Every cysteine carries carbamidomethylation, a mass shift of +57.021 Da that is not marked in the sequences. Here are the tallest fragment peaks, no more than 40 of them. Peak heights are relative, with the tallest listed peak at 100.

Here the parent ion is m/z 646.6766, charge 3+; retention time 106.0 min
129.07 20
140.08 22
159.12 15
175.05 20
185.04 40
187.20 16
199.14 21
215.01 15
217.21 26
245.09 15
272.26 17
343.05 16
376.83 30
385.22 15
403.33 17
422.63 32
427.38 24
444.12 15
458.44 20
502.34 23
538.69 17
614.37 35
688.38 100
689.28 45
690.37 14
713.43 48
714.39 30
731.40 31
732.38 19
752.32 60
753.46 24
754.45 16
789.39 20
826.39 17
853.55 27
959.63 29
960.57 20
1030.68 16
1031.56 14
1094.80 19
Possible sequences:
1. QTPFSAVIAGLTPFM[+15.9949]VSR (0.90)
Explained intensity: 40%
Bond coverage: 7 of 17
Protein: Pup deamidase/depupylase (dop, A0QZ49)
Location: 164-181
Taxon: Mycolicibacterium smegmatis
Observed mass: 1937.008 Da
Peak assignments: 752.32 y6, 713.43 b7-H2O, 614.37 b6-H2O, 731.40 b7, 376.83 y6++, 853.55 y7, 753.46 y6 isotope, 427.38 y7++, 789.39 b15++, 175.05 y1, 458.44 b9++, 1094.80 y10, 732.38 b7 isotope, 826.39 b8-H2O, 245.09 y2-NH3

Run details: The sample was taken from Mycolicibacterium smegmatis. Proteins were proteolysed with trypsin. The instrument in this experiment was Orbitrap Fusion. Fragment m/z values are accurate only to about 0.5.